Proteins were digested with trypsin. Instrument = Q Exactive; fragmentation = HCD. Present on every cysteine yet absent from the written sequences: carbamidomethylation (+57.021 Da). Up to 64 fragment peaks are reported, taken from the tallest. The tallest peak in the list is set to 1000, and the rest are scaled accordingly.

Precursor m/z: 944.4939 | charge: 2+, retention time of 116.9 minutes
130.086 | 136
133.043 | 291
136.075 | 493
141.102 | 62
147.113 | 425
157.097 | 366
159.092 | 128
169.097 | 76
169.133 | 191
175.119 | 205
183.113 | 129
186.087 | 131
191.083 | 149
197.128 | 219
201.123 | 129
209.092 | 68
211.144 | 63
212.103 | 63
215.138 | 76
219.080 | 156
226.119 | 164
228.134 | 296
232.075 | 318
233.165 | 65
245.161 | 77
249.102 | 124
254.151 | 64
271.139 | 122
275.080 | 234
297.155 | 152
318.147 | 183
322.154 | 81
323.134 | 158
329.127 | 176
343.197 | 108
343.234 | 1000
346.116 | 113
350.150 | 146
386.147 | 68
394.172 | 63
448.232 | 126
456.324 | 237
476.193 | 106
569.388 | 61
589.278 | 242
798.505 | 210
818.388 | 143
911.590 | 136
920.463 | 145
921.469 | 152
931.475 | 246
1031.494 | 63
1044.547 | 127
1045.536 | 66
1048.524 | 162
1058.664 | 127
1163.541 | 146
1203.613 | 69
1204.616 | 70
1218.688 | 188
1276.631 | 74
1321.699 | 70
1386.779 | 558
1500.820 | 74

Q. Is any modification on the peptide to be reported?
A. No, none.

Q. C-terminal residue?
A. Lysine (K)

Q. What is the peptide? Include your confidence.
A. GVACNPACFITQLLPVK (0.99)

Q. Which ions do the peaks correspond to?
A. 343.234 is y3 | 1386.779 is y12 | 147.113 is y1 | 157.097 is b2 | 228.134 is b3 | 133.043 is imm C(cam) | 589.278 is int(PACFI) | 798.505 is y7 | 1218.688 is y10 | 329.127 is int(PAC) | 911.590 is y8 | 130.086 is y1-NH3 | 1058.664 is y9 | 346.116 is int(ACN) | 343.197 is int(ITQ) | 476.193 is int(PACF) | 1500.820 is y13

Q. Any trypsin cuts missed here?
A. None.